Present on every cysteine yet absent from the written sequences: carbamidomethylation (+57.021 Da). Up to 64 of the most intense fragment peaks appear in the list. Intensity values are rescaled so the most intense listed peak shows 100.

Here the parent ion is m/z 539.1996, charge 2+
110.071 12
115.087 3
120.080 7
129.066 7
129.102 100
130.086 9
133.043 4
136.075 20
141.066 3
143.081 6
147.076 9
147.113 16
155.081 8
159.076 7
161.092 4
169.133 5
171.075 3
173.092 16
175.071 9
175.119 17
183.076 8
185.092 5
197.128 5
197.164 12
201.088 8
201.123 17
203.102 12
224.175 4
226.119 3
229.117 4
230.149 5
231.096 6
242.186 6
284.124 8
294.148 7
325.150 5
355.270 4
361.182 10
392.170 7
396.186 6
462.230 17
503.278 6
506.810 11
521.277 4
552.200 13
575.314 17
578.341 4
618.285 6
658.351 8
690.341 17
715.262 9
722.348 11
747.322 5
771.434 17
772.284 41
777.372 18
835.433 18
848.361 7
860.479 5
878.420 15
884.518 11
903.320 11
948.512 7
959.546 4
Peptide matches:
1. SSMGYCGCR: 0.99
PTMs: only the fixed ones
Calculated mass: 1076.3838 Da
Share of listed intensity explained: 21%
Bonds covered: 6 of 8
Neutral mass: 1076.385 Da
Residues whose order the peaks leave open: G7-C8
Fragment ions:
- immonium C(cam), 133.043
- immonium Y, 136.075
- a2, 147.076
- b2, 175.071
- y1, 175.119
- y3, 392.170
- y4, 552.200
- y5, 715.262
- y6, 772.284
- y7, 903.320

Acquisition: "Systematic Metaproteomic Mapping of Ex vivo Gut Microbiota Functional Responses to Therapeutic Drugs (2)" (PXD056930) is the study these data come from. The protease here was trypsin. Mass spectrometer Orbitrap Exploris 480, fragmentation HCD.